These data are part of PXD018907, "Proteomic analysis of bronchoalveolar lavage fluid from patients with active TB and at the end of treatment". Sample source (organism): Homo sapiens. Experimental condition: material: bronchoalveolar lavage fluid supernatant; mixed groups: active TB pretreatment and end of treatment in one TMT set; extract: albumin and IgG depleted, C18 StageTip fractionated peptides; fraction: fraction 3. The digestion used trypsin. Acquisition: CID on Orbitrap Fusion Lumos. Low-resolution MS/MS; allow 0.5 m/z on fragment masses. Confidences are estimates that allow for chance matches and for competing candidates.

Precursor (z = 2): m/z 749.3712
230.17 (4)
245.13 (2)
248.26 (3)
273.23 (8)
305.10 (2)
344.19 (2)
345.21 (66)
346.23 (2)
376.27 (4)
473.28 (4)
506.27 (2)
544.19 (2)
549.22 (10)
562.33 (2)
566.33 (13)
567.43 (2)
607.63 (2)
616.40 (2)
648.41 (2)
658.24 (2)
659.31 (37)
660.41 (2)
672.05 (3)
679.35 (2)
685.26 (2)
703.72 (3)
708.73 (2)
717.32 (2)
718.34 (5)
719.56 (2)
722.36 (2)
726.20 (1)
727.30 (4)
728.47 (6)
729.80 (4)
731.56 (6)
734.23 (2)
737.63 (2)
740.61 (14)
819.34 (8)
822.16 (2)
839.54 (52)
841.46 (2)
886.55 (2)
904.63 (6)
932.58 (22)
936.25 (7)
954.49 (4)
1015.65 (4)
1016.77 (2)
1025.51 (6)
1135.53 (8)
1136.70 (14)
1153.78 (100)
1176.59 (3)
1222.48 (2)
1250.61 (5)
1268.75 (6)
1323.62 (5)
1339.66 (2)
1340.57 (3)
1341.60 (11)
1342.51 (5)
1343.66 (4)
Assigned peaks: {"b1+": 345.21, "b2+": 473.28, "y4-NH3+": 549.22, "y4+": 566.33, "y4+ isotope": 567.43, "b4+": 659.31, "b4+ isotope": 660.41, "precursor-H2O++": 740.61, "b5+": 819.34, "y6+": 839.54, "b6+": 932.58, "y7+": 954.49, "y8+": 1025.51, "y9-H2O+": 1135.53, "y9+": 1153.78, "b8+": 1176.59, "b9+": 1323.62}
Candidate: (tmt)-N(deam)QADC(cam)IPFFR, probability 98%
Modifications: a TMT 6/10/11-plex tag on the N-terminus, deamidation on N1 and carbamidomethylation on C5
Elemental formula: C64[13C]4H101N16[15N]O19S
Monoisotopic mass: 1496.7285 Da
Precursor error: -0.4 ppm
Bonds covered: 8 of 9
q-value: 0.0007
Protein: Myeloperoxidase (MPO, P05164)
Protein positions: 305-314
Species: Homo sapiens
Measured neutral mass: 1496.728 Da
Stretches of unproven order: P7-F8